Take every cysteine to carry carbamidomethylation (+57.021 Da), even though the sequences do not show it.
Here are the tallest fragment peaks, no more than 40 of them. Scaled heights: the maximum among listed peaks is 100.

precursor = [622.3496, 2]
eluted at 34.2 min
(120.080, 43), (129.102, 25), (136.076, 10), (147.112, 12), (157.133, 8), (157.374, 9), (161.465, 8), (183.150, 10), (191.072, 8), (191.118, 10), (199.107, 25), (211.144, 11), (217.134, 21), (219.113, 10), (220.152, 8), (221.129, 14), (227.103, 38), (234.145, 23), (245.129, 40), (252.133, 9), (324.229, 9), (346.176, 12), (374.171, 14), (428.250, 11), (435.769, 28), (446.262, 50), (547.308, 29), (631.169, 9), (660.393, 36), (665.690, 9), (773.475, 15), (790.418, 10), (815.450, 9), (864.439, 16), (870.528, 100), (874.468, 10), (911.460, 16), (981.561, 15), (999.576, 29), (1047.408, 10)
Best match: FPEPIITPTTK
Confidence: confident, 99%
PTMs: none | Formula: C59H94N12O17 | Calculated mass: 1242.6860 Da | Bond coverage: 7 of 10 | Protein's organism: Flavobacterium johnsoniae | Precursor neutral mass: 1242.685 Da | Order taken from the database: F1-P2, P8-T10
Explained peaks: 120.080 -> immonium F; 129.102 -> y1-H2O; 147.112 -> y1; 183.150 -> internal-PI-CO; 199.107 -> internal-TP; 211.144 -> internal-PI; 217.134 -> a2; 227.103 -> internal-PE; 245.129 -> b2; 324.229 -> internal-PII; 346.176 -> a3; 374.171 -> b3; 428.250 -> y4-H2O; 435.769 -> y8²⁺; 446.262 -> y4; 547.308 -> y5; 660.393 -> y6; 773.475 -> y7; 870.528 -> y8; 981.561 -> y9-H2O; 999.576 -> y9

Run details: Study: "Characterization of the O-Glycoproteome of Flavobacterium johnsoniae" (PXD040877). Source organism: Flavobacterium johnsoniae UW101. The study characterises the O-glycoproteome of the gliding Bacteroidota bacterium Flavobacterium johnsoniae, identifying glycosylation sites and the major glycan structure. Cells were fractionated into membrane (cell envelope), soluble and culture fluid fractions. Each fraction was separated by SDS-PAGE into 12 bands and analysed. Conditions of this sample: strain: UW101; extract: SDS-PAGE gel bands, trypsin digest. Proteins were subjected to digestion with trypsin. The experiment used Orbitrap Fusion Lumos as its mass spectrometer.